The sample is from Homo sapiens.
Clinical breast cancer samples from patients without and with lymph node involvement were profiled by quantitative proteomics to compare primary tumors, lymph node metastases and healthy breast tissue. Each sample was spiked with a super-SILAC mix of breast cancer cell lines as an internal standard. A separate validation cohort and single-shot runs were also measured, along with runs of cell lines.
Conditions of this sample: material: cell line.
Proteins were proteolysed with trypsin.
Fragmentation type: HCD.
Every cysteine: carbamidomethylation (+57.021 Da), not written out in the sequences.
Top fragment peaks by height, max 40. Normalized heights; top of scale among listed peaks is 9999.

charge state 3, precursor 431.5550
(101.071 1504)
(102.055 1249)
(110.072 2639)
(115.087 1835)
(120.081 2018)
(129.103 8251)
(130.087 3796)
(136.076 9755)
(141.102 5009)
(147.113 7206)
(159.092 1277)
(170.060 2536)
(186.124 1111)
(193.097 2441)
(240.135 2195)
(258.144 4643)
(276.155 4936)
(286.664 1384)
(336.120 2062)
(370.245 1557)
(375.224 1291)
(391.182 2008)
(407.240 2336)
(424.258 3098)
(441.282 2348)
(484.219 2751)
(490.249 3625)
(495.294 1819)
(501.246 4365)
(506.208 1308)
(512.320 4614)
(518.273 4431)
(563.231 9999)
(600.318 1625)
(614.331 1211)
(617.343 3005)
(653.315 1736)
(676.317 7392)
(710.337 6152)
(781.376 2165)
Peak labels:
- Imm-Q, 101.07
- Imm-E, 102.06
- Imm-F, 120.08
- y1-H2O, 129.10
- y1-NH3, 130.09
- y1, 147.11
- y2-H2O, 258.14
- y2, 276.16
- y3, 391.18
- b4-NH3, 501.25
- y4, 506.21
- b4, 518.27
- y5, 563.23
- b5-NH3, 600.32
- b5, 617.34
- y6, 676.32
Plausible peptides: {"KFNQVLGDDEK": "almost certain"}
Modifications: none
Molecular formula: C56H89N15O20
Error: +1.8 ppm
Explained intensity: 50%
Taxon: Homo sapiens
Order not fixed by the main ion series: K1-Q4